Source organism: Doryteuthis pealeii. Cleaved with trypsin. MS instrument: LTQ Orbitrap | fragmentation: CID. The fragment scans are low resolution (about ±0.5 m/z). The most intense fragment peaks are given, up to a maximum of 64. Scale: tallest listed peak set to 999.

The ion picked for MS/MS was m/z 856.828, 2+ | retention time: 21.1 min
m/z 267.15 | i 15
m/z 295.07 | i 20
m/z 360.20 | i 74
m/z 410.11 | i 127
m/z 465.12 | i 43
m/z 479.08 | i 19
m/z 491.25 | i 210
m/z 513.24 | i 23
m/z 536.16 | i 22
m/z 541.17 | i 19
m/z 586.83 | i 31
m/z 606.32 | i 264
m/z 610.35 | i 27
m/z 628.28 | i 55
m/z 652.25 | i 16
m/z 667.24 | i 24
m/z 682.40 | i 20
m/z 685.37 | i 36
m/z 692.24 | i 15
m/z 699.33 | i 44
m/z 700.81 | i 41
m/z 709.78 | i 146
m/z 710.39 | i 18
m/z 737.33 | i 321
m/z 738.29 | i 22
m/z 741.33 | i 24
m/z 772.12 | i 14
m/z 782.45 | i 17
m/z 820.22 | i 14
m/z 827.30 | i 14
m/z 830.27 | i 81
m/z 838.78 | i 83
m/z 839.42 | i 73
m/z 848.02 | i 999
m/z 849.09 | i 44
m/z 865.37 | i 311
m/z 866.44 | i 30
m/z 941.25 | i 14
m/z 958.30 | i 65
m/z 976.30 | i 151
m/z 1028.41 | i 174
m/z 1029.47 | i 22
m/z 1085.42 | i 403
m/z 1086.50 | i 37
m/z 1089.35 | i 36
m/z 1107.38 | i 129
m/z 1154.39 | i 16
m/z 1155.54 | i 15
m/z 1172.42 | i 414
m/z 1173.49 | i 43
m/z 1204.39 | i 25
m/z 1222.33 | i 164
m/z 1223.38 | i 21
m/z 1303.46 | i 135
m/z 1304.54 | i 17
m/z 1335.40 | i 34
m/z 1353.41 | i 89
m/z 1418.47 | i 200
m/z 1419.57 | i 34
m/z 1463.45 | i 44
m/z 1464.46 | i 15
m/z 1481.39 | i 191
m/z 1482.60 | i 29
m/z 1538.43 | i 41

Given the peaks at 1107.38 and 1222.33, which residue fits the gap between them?
The separation is 114.95, consistent with aspartate (D) at residue mass 115.03.

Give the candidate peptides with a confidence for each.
{"YMDMSGYQMDMQGR": "99%"}

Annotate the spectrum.
295.07 b2, 360.20 y3, 410.11 b3, 491.25 y4, 513.24 a4, 541.17 b4, 586.83 y10^2+, 606.32 y5, 628.28 b5, 667.24 b6-H2O, 685.37 b6, 700.81 y12-H2O^2+, 709.78 y12^2+, 737.33 y6, 738.29 y6 iso1, 830.27 b7-H2O, 848.02 prec-H2O^2+, 865.37 y7, 866.44 y7 iso1, 958.30 b8-H2O, 976.30 b8, 1028.41 y8, 1029.47 y8 iso1, 1085.42 y9, 1086.50 y9 iso1, 1089.35 b9-H2O, 1107.38 b9, 1172.42 y10, 1173.49 y10 iso1, 1204.39 b10-H2O, 1222.33 b10, 1223.38 b10 iso1, 1303.46 y11, 1304.54 y11 iso1, 1335.40 b11-H2O, 1353.41 b11, 1418.47 y12, 1419.57 y12 iso1, 1463.45 b12-H2O, 1481.39 b12, 1538.43 b13